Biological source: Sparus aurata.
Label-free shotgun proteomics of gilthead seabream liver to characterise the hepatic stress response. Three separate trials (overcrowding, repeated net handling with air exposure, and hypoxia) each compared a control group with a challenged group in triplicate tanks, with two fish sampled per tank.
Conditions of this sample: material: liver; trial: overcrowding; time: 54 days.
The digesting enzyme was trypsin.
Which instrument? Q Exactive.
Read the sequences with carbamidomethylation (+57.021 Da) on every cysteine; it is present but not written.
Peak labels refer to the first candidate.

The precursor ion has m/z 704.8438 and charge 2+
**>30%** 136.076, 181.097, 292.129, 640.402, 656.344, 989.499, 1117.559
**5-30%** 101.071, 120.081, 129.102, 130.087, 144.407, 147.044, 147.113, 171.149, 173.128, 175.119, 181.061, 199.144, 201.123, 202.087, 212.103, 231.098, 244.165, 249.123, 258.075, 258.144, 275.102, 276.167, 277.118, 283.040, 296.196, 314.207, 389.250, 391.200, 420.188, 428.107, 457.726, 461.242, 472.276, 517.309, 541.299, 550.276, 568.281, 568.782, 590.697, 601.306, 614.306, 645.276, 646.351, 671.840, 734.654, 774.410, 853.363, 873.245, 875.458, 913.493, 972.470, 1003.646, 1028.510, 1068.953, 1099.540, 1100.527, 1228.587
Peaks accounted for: Imm-Q = 101.071, Imm-Y = 136.076, y1 = 175.119, b2-NH3 = 275.102, y2 = 276.167, b2 = 292.129, y3 = 389.250, b3 = 420.188, y4 = 517.309, y9-H2O++ = 550.276, y10-H2O++ = 614.306, y5 = 646.351, y6 = 774.410, y7 = 875.458, y8-NH3 = 972.470, y8 = 989.499, y9-H2O = 1099.540, y9-NH3 = 1100.527, y9 = 1117.559, y10-NH3 = 1228.587
Proposed peptide: YQQNTQEQITR (99%)
Modified residues: none; Theoretical neutral mass: 1407.6743 Da; Share of listed intensity explained: 47%; Organism: Sparus aurata; Order taken from the database: Y1-Q2